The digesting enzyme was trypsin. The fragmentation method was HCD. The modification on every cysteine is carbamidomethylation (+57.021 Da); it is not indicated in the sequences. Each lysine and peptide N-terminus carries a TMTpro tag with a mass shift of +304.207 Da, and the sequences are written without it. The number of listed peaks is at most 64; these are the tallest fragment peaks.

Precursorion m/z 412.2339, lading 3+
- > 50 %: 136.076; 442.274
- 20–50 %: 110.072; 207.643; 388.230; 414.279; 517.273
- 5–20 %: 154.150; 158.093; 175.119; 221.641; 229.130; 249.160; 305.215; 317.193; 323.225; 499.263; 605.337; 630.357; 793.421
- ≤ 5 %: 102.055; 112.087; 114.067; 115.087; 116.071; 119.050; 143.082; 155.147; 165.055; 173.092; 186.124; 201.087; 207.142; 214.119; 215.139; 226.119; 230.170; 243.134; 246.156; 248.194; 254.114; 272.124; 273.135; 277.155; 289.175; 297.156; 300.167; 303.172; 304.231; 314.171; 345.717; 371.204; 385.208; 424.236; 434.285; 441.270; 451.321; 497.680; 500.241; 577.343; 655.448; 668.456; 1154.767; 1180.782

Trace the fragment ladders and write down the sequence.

The 3+ precursor at m/z 412.2339 corresponds to a neutral mass of 1233.680 Da.

y ladder as read from the C-terminus, with water plus a proton (19.018) as the base:
y1 175.119: +156.101 = R
y2 246.156: +71.037 = A
y3 317.193: +71.037 = A
y4 388.230: +71.037 = A
y5 517.273: +129.043 = E
y6 630.357: +113.084 = L/I
y7 793.421: +163.064 = Y
What remains between the final y ion and the whole peptide (MH+)? 441.27 = H with the terminal +304.21

b ladder from the N-terminus, baseline proton = 1.007:
b1 442.274: +441.267 = H with the terminal +304.21
b2 605.337: +163.063 = Y

For the matched peptide, HYLEAAAR, the calculated mass is 1233.679 Da. The ladders do not distinguish L from I.

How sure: near certain, 99%
Ion assignments:
- imm. E, 102.055
- imm. H, 110.072
- imm. R-NH3, 112.087
- AA-CO internal, 115.087
- imm. Y, 136.076
- AA internal, 143.082
- y1-NH3, 158.093
- EA-CO internal, 173.092
- y1, 175.119
- EA internal, 201.087
- AAA internal, 214.119
- LE-CO internal, 215.139
- b1++, 221.641
- y2-NH3, 229.130
- LE internal, 243.134
- y2, 246.156
- YL-CO internal, 249.160
- EAA-H2O internal, 254.114
- EAA internal, 272.124
- YL internal, 277.155
- y3-NH3, 300.167
- b2++, 303.172
- tag ion, 305.215
- LEA internal, 314.171
- y3, 317.193
- y4-NH3, 371.204
- LEAA internal, 385.208
- y4, 388.230
- a1, 414.279
- b4++, 424.236
- b1, 442.274
- y5-H2O, 499.263
- y5-NH3, 500.241
- y5, 517.273
- a2, 577.343
- b2, 605.337
- y6, 630.357
- y7, 793.421